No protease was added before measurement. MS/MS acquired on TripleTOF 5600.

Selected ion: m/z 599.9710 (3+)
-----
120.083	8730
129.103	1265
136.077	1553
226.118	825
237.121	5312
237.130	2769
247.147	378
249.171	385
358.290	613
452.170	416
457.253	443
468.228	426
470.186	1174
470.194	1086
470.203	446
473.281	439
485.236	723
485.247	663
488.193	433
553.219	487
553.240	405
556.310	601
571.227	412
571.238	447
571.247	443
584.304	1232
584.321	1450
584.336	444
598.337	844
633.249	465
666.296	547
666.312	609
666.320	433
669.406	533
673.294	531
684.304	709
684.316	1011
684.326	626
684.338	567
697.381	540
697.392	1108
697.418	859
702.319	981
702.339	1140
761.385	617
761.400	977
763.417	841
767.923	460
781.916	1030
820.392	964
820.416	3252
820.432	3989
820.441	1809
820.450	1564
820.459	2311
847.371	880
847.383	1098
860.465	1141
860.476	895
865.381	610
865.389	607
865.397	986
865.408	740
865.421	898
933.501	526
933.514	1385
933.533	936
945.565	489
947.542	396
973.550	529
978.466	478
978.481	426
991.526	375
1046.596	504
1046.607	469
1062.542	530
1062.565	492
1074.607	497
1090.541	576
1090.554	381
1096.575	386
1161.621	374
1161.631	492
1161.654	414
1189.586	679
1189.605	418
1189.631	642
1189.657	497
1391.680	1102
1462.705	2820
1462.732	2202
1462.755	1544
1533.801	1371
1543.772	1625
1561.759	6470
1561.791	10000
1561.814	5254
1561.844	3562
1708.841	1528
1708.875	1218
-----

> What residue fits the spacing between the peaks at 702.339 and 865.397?
For a gap of 163.058, the match is tyrosine (Y), with residue mass 163.063.

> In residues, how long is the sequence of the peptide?
Length: 16 residues.

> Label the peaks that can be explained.
120.083 Imm-F
136.077 Imm-Y
237.121 y2+
470.186 b4-H2O+
488.193 b4+
571.238 b5-H2O+
684.316 b6-H2O+
702.339 b6+
763.417 y7+
820.432 y8+
847.383 b7-H2O+
865.397 b7+
933.514 y9+
978.481 b8+
1096.575 y10+
1391.680 b12+
1462.705 b13+
1543.772 b14-H2O+
1561.791 b14+
1708.841 b15+

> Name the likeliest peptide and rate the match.
EDKDTLYIGAREAVFA, probability 99%

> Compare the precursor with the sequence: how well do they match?
We calculate m/z 599.9721, so the error is -1.8 ppm.

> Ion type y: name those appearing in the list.
y2, y7, y8, y9 and y10.

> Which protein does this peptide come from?
Semaphorin-4D (SEMA4D, Q92854), residues 57 to 72.

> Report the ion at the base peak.
m/z 1561.791 = b14+; the first 14 residues (EDKDTLYIGAREAV), charge 1+.